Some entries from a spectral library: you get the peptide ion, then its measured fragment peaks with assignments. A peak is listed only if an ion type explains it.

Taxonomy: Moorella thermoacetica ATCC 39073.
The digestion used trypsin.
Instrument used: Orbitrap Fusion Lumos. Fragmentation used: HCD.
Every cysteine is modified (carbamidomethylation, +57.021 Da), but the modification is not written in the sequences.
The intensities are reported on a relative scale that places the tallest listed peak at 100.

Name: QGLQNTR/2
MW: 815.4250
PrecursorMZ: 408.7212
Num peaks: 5
158.093 20 a2
169.060 6 b2-17
175.119 100 y1
390.209 11 y3
631.354 9 y5
Match confidence: 0.85